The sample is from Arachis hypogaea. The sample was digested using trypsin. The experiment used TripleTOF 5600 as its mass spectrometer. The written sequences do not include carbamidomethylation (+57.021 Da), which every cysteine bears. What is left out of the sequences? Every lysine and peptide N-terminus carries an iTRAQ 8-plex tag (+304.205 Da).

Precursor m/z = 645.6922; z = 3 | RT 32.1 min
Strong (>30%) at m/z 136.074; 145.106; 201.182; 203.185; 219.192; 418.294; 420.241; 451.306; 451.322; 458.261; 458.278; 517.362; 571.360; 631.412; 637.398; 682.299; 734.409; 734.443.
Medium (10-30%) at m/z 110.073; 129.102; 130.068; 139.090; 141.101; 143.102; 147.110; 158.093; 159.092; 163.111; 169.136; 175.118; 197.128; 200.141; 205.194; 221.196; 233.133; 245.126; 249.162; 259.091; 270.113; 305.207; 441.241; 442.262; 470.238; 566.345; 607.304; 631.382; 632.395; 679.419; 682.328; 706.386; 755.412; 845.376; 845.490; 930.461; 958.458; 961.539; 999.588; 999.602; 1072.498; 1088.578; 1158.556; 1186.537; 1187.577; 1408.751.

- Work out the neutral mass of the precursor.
  Computed: 1934.055 Da. Method: (m/z − 1.00728) × 3.

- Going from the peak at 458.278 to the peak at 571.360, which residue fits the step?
  Subtraction gives 113.082, which matches the residue mass of leucine or isoleucine (L/I) (113.084).

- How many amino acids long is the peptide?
  Number of residues: 14.

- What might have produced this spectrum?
  IVNVDENIYIPVSR
Estimated probability: 99%

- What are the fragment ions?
  m/z 136.074: imm Y
m/z 158.093: y(1)-NH3
m/z 175.118: y(1)
m/z 245.126: y(2)-NH3
m/z 418.294: b(1)
m/z 441.241: y(4)-NH3
m/z 458.278: y(4)
m/z 517.362: b(2)
m/z 571.360: y(5)
m/z 631.412: b(3)
m/z 734.409: y(6)
m/z 845.490: b(5)
m/z 961.539: y(8)
m/z 1088.578: b(7)
m/z 1187.577: y(10)-H2O

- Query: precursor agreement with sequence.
  The expected m/z is 645.6999, making the error -12.0 ppm.

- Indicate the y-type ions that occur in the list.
  y1, y4, y5, y6 and y8.